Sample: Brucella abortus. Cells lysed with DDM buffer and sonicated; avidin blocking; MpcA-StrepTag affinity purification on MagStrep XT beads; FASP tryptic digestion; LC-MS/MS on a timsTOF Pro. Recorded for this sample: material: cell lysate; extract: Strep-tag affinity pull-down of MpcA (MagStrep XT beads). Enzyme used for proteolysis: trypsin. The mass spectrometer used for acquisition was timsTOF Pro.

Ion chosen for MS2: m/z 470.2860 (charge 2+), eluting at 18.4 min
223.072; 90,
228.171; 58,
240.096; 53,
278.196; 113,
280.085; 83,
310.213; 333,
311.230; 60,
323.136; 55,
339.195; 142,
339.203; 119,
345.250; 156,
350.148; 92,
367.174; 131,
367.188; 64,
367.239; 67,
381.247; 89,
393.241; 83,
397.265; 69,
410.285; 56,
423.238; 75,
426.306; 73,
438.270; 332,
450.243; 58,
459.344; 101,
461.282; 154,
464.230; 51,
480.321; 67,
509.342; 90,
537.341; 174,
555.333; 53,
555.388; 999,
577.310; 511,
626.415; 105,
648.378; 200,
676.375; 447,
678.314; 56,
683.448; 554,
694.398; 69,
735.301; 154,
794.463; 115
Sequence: QQGAPIVVK - 99%
Molecular formula: C42H74N12O12; Bonds covered: 5 of 8; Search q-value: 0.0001; Source protein: Phosphoribosylamine--glycine ligase (purD, Q57EV1); Position in protein: 135-143; Taxon: Brucella abortus; Measured neutral mass: 938.557 Da; Order taken from the database: P5-I6, V8-K9
Assignments: y_3 (345.25), y_5 (555.39), y_5 2+ (278.20), y_6 (626.42), y_7 (683.45), b_7 (694.40), y_2-H2O (228.17), b_2-NH3 (240.10), b_4-H2O (367.17), b_5-H2O (464.23), b_6-H2O (577.31), b_7-H2O (676.38), precursor-H2O 2+ (461.28), internal PIV (310.21), internal GAPI (339.20), internal APIV (381.25)